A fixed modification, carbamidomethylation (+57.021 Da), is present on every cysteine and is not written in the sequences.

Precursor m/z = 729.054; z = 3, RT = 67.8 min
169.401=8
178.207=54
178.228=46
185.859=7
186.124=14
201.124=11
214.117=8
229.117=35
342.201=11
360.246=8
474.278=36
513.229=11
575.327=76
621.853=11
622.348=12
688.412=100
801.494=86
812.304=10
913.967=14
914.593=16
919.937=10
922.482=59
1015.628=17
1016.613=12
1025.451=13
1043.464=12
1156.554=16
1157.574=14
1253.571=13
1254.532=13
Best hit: IDLPAENSNSETIIITGK(+114.04)R (probable)
PTMs: a diglycine remnant of ubiquitin on K18
Theoretical neutral mass: 2184.1386 Da
Backbone bonds with an ion: 7 of 18
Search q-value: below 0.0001
Neutral mass: 2184.140 Da
Residues whose order the peaks leave open: I1-D2, P4-E11, T12-I13, G17-R19
Peak annotations: 201.12 a2; 229.12 b2; 342.20 b3; 474.28 y3; 575.33 y4; 688.41 y5; 801.49 y6; 913.97 y16-NH3^2+; 922.48 y16^2+; 1015.63 y8; 1253.57 b12-H2O

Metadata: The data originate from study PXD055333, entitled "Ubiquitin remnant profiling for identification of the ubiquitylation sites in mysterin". In terms of species, the sample is from Homo sapiens. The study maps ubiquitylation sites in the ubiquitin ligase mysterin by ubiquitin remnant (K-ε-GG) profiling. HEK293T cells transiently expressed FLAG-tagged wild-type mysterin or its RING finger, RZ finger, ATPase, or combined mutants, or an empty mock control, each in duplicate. Experimental condition: strain: HEK293T; material: cells; genotype: mysterin ATPase mutant (K2426A/K2775A) overexpression; extract: K-ε-GG ubiquitin remnant peptide enrichment. Enzymatic digestion was performed using trypsin. MS instrument: Orbitrap Fusion Lumos | fragmentation: HCD.